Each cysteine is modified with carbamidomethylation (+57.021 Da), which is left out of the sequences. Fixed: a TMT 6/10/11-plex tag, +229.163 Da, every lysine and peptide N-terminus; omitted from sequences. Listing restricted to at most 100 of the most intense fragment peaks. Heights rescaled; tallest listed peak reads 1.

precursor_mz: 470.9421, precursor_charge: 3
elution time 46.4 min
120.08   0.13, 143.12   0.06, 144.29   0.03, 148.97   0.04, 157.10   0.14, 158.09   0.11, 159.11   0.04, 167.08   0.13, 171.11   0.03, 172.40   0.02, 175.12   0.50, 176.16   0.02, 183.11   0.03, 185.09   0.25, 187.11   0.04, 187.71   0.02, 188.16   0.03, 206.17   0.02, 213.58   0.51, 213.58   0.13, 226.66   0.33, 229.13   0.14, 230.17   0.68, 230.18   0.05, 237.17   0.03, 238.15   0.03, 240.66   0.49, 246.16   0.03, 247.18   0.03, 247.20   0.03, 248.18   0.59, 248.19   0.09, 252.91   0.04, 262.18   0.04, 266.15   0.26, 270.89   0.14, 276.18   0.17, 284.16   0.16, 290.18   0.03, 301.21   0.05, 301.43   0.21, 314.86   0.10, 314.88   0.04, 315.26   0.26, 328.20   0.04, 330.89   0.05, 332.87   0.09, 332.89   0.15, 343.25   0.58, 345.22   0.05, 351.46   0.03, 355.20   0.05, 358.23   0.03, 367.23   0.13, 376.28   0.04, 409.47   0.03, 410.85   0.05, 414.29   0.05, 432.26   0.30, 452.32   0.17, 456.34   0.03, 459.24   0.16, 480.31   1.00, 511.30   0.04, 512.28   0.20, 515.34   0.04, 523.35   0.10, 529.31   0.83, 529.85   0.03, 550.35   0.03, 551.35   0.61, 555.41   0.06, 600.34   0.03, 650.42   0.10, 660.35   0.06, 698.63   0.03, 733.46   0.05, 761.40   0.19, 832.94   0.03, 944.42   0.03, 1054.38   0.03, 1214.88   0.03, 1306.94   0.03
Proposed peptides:
* LHAVTMPSVAR [high]
Calculated monoisotopic mass: 1409.8016 Da; Backbone bonds with an ion: 10 of 10; Protein's organism: Mus musculus; Neutral mass: 1409.804 Da
Marked peaks: 143.12 -> AV-CO internal, 157.10 -> PS-CO internal, 158.09 -> y1-NH3, 159.11 -> SV-CO internal, 167.08 -> PS-H2O internal, 171.11 -> AV internal, 175.12 -> y1, 185.09 -> PS internal, 187.11 -> SV internal, 229.13 -> y2-NH3, 230.17 -> whole tag, 240.66 -> b2 2+, 246.16 -> y2, 266.15 -> PSV-H2O internal, 276.18 -> b3 2+, 284.16 -> PSV internal, 315.26 -> a1, 328.20 -> y3-NH3, 343.25 -> b1, 345.22 -> y3, 355.20 -> PSVA internal, 367.23 -> b5-H2O 2+, 432.26 -> y4, 452.32 -> a2, 480.31 -> b2, 511.30 -> y5-H2O, 512.28 -> y5-NH3, 523.35 -> a3, 529.31 -> y5, 551.35 -> b3, 650.42 -> b4, 660.35 -> y6, 733.46 -> b5-H2O, 761.40 -> y7

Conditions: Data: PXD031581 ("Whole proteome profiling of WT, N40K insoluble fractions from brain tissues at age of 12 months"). Species of origin: Mus musculus. Sample conditions: run type: fraction series; material: hippocampus; time: 12 months of age; extract: RIPA-insoluble fraction (8 M urea, 2% SDS); tmt mix: wild type and N40K transgenic; fraction: 25. Digestion was done with trypsin. Spectra from Q Exactive HF, fragmentation method HCD.